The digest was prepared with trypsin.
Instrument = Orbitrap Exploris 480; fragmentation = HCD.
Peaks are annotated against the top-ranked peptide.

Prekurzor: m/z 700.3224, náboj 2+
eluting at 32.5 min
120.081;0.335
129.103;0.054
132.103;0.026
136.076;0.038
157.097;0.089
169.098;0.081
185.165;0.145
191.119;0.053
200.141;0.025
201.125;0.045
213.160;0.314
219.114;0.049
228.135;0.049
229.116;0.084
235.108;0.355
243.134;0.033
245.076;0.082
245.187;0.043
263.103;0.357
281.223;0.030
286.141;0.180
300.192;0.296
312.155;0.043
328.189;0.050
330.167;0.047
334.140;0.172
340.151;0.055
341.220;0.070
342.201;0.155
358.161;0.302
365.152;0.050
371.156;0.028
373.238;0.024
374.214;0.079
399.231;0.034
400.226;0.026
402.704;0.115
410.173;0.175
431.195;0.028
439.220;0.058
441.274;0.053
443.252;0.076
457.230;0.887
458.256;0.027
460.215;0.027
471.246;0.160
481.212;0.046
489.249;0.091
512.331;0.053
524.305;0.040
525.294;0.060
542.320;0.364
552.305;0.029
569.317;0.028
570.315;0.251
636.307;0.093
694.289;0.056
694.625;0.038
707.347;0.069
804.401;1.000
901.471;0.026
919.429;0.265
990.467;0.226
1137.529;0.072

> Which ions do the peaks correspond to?
Imm-F = 120.081; a2 = 235.108; b2 = 263.103; int. FAD = 334.140; y3 = 374.214; y7++ = 402.704; b3 = 410.173; int. FADP = 431.195; y8++ = 460.215; b4 = 481.212; y4 = 489.249; y5 = 636.307; y6 = 707.347; y7 = 804.401; y8 = 919.429; y9 = 990.467; y10 = 1137.529

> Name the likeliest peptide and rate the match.
DFFADPAFDQAR (prob. 0.99)

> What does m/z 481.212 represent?
Identity of m/z 481.212: b4 - the first 4 residues (DFFA), charge 1+.